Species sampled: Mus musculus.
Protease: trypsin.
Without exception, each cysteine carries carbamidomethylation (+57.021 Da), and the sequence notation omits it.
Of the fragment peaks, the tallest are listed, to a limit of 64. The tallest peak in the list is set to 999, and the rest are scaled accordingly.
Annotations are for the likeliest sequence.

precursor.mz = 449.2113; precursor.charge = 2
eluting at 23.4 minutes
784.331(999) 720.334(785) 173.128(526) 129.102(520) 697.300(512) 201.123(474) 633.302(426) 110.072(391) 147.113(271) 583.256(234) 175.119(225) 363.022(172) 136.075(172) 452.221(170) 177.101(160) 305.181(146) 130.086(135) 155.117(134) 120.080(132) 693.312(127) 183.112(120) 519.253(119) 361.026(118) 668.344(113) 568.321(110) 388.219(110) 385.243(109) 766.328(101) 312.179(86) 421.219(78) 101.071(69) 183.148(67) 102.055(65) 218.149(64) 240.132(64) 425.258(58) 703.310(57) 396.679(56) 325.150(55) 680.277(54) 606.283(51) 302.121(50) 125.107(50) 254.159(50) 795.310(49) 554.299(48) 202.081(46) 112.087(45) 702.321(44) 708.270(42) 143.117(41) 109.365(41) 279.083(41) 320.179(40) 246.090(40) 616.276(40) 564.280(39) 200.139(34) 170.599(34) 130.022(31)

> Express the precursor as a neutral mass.
The neutral mass is 896.408 Da, from (m/z − 1.00728) × 2.

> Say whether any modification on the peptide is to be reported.
Yes, this peptide carries oxidation on M5.

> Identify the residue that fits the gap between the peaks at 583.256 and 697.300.
That is a gap of 114.044, so it matches asparagine (N) (residue mass 114.043).

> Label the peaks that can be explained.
{"y1-H2O+": 129.10, "y1-NH3+": 130.09, "y1+": 147.11, "a2+": 173.13, "b2-H2O+": 183.11, "y2-H2O+": 200.14, "b2+": 201.12, "int SN": 202.08, "y2+": 218.15, "int NM": 246.09, "int MM(+15.99)": 279.08, "y3+": 305.18, "y4-CH4SO+": 388.22, "y4+": 452.22, "y5+": 583.26, "b6-CH4SO+": 616.28, "y6-CH4SO+": 633.30, "b6+": 680.28, "y6+": 697.30, "y7-CH4SO+": 720.33, "y7-H2O+": 766.33, "y7+": 784.33}

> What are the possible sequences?
1. LSNMM(+15.99)SAK [0.95]
2. LSNM(+15.99)MSAK [0.05]
These differ only in where the modification sits.

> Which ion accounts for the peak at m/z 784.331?
The ion y7+ gives the peak at m/z 784.331; it corresponds to the last 7 residues (SNMMSAK), charge 1+.

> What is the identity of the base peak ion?
The peak at m/z 784.331 is y7+: the last 7 residues (SNMMSAK), charge 1+.

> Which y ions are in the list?
y1, y2, y3, y4, y5, y6 and y7.

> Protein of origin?
Sphingosine-1-phosphate lyase 1 (Sgpl1, Q8R0X7), residues 463 to 470.